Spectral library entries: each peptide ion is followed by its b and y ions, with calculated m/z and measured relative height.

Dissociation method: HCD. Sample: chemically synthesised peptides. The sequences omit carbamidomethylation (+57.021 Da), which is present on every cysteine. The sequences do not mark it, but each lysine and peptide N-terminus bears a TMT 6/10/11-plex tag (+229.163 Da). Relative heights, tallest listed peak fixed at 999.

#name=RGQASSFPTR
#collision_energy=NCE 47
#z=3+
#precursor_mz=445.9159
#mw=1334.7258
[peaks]
175.119;999 "y1"
187.113;70 "y3(2+)"
193.639;120 "b1(2+)"
222.150;80 "b2(2+)"
260.648;10 "y4(2+)"
276.167;140 "y2"
286.179;90 "b3(2+)"
321.698;80 "b4(2+)"
365.214;280 "b5(2+)"
373.219;609 "y3"
386.271;60 "b1"
408.730;380 "b6(2+)"
443.293;470 "b2"
482.264;70 "b7(2+)"
520.288;130 "y4"
571.351;30 "b3"
607.320;160 "y5"
642.388;30 "b4"
694.352;160 "y6"
729.421;60 "b5"
765.389;60 "y7"
816.453;110 "b6"
950.469;40 "y9"

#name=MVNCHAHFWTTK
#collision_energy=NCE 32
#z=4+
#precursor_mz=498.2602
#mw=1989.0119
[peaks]
239.165;50 "y2(2+)"
360.507;40 "b7(3+)"
361.211;60 "b1"
376.276;609 "y1"
382.729;20 "y4(2+)"
409.530;30 "b8(3+)"
436.209;200 "b5(2+)"
460.279;80 "b2"
471.557;240 "b9(3+)"
471.728;280 "b6(2+)"
477.323;949 "y2"
505.239;80 "b10(3+)"
524.792;20 "y6(2+)"
540.257;999 "b7(2+)"
574.322;140 "b3"
578.371;979 "y3"
613.792;579 "b8(2+)"
628.841;30 "y8(2+)"
706.831;50 "b9(2+)"
708.856;20 "y9(2+)"
734.353;130 "b4"
757.355;20 "b10(2+)"
764.450;150 "y4"
871.412;100 "b5"
911.519;40 "y5"
942.449;260 "b6"

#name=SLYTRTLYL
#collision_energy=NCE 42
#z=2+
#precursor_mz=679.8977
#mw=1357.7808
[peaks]
132.102;82 "y1"
295.165;397 "y2"
317.202;588 "b1"
425.753;397 "b5(2+)"
430.286;725 "b2"
476.277;178 "b6(2+)"
532.819;178 "b7(2+)"
593.350;999 "b3"
614.350;164 "b8(2+)"
665.398;123 "y5"
694.397;397 "b4"
766.446;123 "y6"
850.498;27 "b5"
929.509;233 "y7"
1042.593;192 "y8"

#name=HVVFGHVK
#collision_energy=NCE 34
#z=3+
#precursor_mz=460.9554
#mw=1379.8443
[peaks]
306.705;340 "y3(2+)"
335.216;180 "y4(2+)"
367.229;460 "b1"
376.276;989 "y1"
408.750;120 "y5(2+)"
453.761;230 "b6(2+)"
458.284;120 "y6(2+)"
466.298;500 "b2"
475.344;999 "y2"
565.366;310 "b3"
669.424;200 "y4"
712.434;190 "b4"
769.456;599 "b5"
816.493;120 "y5"

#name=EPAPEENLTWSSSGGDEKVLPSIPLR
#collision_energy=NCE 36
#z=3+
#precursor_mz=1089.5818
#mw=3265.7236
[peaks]
175.119;280 "y1"
288.203;20 "y2"
359.213;999 "b1"
385.256;290 "y3"
456.266;130 "b2"
498.340;40 "y4"
527.303;480 "b3"
585.372;40 "y5"
624.355;10 "b4"
626.421;140 "y9(2+)"
682.425;659 "y6"
690.942;470 "y10(2+)"
748.456;50 "y11(2+)"
753.398;160 "b5"
776.967;50 "y12(2+)"
795.509;230 "y7"
805.477;70 "y13(2+)"
848.993;70 "y14(2+)"
882.441;150 "b6"
892.509;100 "y15(2+)"
894.577;110 "y8"
936.025;170 "y16(2+)"
996.484;220 "b7"
1029.065;170 "y17(2+)"
1079.589;170 "y18(2+)"
1109.568;130 "b8"
1136.131;60 "y19(2+)"
1187.084;80 "b18(2+)"
1193.152;80 "y20(2+)"
1210.615;140 "b9"
1236.618;100 "b19(2+)"
1251.835;60 "y9"
1257.674;70 "y21(2+)"
1293.160;150 "b20(2+)"
1370.721;160 "y23(2+)"
1380.878;100 "y10"
1385.203;30 "b22(2+)"
1396.695;40 "b10"
1454.766;220 "y25(2+)"
1483.727;20 "b11"
1495.905;20 "y11"
1546.813;40 "b25(2+)"
1609.948;60 "y13"
1696.979;50 "y14"
1784.011;50 "y15"
1871.044;70 "y16"
1886.861;20 "b16"